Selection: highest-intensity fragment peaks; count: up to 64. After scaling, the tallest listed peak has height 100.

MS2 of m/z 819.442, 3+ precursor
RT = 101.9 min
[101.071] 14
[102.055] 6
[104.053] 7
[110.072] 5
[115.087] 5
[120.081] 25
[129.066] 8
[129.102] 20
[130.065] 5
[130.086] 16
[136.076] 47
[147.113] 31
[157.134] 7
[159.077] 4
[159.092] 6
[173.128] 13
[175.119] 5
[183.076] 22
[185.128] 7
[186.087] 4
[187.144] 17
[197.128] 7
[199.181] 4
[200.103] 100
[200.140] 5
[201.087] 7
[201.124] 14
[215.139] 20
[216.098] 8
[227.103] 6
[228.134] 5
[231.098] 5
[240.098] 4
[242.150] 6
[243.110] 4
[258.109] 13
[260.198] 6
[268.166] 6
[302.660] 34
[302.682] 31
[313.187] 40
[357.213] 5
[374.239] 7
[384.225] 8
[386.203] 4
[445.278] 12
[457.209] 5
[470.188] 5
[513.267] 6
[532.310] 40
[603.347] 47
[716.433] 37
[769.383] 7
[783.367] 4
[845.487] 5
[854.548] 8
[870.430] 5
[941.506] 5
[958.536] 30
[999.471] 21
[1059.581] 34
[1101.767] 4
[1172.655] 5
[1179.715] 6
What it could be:
1) AQIAEQQTEIATLTNQLASANIK - 99%
Mods: none
Calculated monoisotopic mass: 2455.2918 Da
Matched intensity: 72%
Cleavages seen: 17 of 22
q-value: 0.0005
Peaks accounted for: y1 = 147.113 | y2 = 260.198 | y3 = 374.239 | y4 = 445.278 | y5 = 532.310 | y6 = 603.347 | y7 = 716.433 | y9 = 958.536 | y10 = 1059.581 | y11 = 1172.655 | b2 = 200.103 | b3 = 313.187 | b4 = 384.225 | b5 = 513.267 | b7 = 769.383 | b8 = 870.430 | b9 = 999.471 | y1-H2O = 129.102 | y1-NH3 = 130.086 | y3-NH3 = 357.213 | y9-NH3 = 941.506 | b2-NH3 = 183.076 | internal IA-CO = 157.134 | internal AS = 159.077 | internal IA = 185.128 | internal AN = 186.087 | internal TL-CO = 187.144 | internal TL-H2O = 197.128 | internal NI-CO = 200.140 | internal AE = 201.087 | internal TL = 215.139 | internal TN = 216.098 | internal NI = 228.134 | internal TE = 231.098 | internal EQ-H2O = 240.098 | internal QI = 242.150 | internal NQ = 243.110 | internal EQ = 258.109 | internal SANI = 386.203 | imm(Q) = 101.071 | imm(E) = 102.055

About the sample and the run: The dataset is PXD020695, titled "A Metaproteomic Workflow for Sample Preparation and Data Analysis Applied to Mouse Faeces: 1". Conditions of this sample: organism: mouse gut metagenome; material: faeces. For digestion, trypsin was used. Instrument: Q Exactive HF; fragmentation: HCD.